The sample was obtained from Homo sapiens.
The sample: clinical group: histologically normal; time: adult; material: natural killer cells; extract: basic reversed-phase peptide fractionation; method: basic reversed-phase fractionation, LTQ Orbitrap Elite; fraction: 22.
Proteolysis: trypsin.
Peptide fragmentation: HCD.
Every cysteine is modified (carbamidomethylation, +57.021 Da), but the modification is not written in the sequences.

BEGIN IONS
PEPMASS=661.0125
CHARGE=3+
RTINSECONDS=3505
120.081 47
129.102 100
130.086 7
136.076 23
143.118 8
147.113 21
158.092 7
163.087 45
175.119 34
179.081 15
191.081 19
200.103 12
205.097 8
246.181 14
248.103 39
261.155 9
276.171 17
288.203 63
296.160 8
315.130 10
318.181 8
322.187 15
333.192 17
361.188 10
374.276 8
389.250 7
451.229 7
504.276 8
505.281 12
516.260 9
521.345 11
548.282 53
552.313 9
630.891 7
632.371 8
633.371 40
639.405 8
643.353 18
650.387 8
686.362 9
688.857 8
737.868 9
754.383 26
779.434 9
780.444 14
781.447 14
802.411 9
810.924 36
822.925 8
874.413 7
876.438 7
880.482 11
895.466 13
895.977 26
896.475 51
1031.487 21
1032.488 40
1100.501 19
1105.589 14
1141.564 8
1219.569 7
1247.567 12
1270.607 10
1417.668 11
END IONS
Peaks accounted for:
147.113  y1
246.181  y2
374.276  y3
521.345  y4
650.387  y5
779.434  y6
880.482  y7
1105.589  y9
688.857  y11 2+
754.383  y12 2+
810.924  y13 2+
895.977  y15 2+
191.081  b1
248.103  b2
361.188  b3
876.438  b7
129.102  y1-H2O
130.086  y1-NH3
632.371  y5-H2O
802.411  y13-NH3 2+
163.087  a1
333.192  a3
516.260  internal-IMRD
120.081  imm F
896.475  y15 2+ isotope
Possible peptides:
* [Carbamyl]-FGIIMRDPQTEEFKVK - 99%
Modified residues: carbamylation on the N-terminus
Elemental formula: C89H141N23O26S
Explained intensity: 48%
Cleavages seen: 13 of 15
Source protein: 17S U2 SnRNP complex component HTATSF1 (HTATSF1, O43719)
Species: Homo sapiens
Precursor neutral mass: 1980.016 Da
Order not shown by the fragments: R6-D7, P8-Q9